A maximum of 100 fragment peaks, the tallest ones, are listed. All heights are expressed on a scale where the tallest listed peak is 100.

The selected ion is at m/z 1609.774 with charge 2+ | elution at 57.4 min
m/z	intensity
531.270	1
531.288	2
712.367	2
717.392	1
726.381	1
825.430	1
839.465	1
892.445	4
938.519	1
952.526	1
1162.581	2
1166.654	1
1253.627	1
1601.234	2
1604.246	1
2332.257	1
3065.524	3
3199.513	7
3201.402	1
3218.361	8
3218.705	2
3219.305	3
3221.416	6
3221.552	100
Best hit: VQNALGEIINGYYDSGTNFPANYSVDIQR
Confidence: 60%
Also possible: -
Peaks accounted for:
m/z 531.288: y(4)
m/z 717.392: y(6)
m/z 1162.581: y(10)
m/z 712.367: b(7)
m/z 825.430: b(8)
m/z 938.519: b(9)
m/z 1601.234: precursor-NH3(2+)

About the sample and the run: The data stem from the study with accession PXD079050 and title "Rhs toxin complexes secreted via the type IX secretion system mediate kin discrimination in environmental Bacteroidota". Sample: Chryseobacterium nematophagum. Sample conditions: material: culture supernatant (secreted proteins); genotype: wild type; time: overnight culture; extract: TCA precipitation. Proteins were cut into peptides with trypsin. The measurements were made on timsTOF HT.